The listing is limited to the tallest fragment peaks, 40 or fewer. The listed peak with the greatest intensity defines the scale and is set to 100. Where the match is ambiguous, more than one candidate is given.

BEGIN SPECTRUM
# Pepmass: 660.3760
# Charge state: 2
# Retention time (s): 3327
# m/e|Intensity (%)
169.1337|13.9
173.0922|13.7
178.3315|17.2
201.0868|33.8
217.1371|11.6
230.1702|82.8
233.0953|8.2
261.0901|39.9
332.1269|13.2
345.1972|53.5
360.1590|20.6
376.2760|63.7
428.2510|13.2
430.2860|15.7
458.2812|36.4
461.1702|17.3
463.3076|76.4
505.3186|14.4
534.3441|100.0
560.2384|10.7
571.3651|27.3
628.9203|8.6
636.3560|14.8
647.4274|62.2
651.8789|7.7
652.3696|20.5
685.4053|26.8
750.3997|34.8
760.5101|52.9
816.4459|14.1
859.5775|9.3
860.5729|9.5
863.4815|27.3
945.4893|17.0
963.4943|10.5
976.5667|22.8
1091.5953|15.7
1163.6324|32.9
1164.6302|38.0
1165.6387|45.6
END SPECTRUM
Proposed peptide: AEMEVLLASK[TMT6plex] (99%)
Elemental formula: C55[13C]4H103N12[15N]O18S
Monoisotopic mass: 1318.7369 Da
Explained intensity: 52%
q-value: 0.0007
Protein's organism: Homo sapiens
Peak labels:
173.0922,a2
201.0868,b2
230.1702,whole tag
233.0953,EM-CO internal
261.0901,EM internal
332.1269,b3
360.1590,MEV internal
376.2760,y1
461.1702,b4
463.3076,y2
534.3441,y3
560.2384,b5
647.4274,y4
760.5101,y5
859.5775,y6

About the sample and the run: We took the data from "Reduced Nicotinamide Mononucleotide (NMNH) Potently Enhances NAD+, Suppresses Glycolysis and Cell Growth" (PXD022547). The sample originates from Homo sapiens. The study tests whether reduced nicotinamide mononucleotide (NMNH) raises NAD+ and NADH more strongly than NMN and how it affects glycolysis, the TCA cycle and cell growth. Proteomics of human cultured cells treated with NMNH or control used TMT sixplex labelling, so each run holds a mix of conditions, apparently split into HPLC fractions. Sample details: material: cultured cells. The peptides result from digestion with trypsin. Acquired on Orbitrap Fusion Lumos with HCD.